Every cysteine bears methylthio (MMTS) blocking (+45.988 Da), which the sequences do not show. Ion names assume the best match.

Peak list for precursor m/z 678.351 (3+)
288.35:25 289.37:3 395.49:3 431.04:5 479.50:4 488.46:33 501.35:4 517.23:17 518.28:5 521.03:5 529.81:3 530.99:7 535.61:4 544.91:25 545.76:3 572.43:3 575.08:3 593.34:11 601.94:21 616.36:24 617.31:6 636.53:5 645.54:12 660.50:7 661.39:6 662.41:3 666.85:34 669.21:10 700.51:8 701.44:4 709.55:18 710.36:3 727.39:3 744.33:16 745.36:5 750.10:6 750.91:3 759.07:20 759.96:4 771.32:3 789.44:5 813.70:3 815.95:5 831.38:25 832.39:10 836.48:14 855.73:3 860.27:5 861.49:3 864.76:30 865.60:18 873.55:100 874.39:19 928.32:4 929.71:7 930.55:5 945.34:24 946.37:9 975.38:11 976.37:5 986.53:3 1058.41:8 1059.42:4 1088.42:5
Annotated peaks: 873.55 b15^2; 488.46 b8^2; 864.76 b15-18^2 or b15-17^2; 831.38 y7; 544.91 b9^2; 288.35 y2; 616.36 y5; 945.34 y8; 601.94 b10^2; 759.07 b13^2; 709.55 b12^2; 517.23 y4; 744.33 y6; 645.54 b11^2; 975.38 b8; 832.39 y7 M+1; 946.37 y8 M+1; 1058.41 y9; 700.51 b12-18^2; 617.31 y5 M+1; 1088.42 b9; 976.37 b8 M+1; 789.44 b6; 815.95 b14^2; 518.28 y4 M+1; 860.27 b7; 745.36 y6 M+1; 1059.42 y9 M+1; 529.81 y9^2; 771.32 b6-18
Candidate sequences:
1. KRDFEIADLNSQVNDLR	99%
Mods: none | Formula: C86H141N27O30 | Precursor neutral mass: 2032.031 Da

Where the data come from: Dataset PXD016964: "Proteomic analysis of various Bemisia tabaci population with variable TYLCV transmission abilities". The sample was taken from Bemisia tabaci. Recorded for this sample: material: whole adult insects; medium: cotton seedlings. The protease here was trypsin. The instrument was LTQ Orbitrap Velos. Expect fragment mass errors of up to 0.5 m/z.